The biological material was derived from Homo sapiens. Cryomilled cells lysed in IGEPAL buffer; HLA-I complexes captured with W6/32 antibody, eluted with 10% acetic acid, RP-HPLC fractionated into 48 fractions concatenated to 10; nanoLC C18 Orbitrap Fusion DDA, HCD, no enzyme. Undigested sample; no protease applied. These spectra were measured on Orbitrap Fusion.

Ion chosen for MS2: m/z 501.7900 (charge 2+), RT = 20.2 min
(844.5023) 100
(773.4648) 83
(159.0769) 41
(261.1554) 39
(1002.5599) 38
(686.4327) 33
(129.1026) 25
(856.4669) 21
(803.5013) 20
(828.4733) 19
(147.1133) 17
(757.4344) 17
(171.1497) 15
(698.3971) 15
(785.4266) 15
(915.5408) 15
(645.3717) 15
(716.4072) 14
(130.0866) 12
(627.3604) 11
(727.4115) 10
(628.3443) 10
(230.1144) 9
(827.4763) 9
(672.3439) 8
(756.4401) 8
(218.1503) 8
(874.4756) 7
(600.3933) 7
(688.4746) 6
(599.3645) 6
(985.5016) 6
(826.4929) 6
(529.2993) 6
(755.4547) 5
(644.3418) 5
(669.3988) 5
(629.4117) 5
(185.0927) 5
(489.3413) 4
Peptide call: SAASGARALAK
ID confidence: confident
PTMs: none | Precursor error: +3.6 ppm | Matched intensity: 65% | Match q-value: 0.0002 | Protein match: Kallikrein-10 (KLK10, O43240) | Position in protein: 9-19 | Residues the ladder does not order: A6-A8
Assigned peaks:
844.50 y9
773.46 y8
159.08 b2
686.43 y7
129.10 y1-H2O
856.47 b10
828.47 a10
147.11 y1
757.43 a9
785.43 b9
915.54 y10
130.09 y1-NH3
230.11 b3
827.48 y9-NH3
672.34 b8
756.44 y8-NH3
218.15 y2
826.49 y9-H2O
755.45 y8-H2O
629.41 y6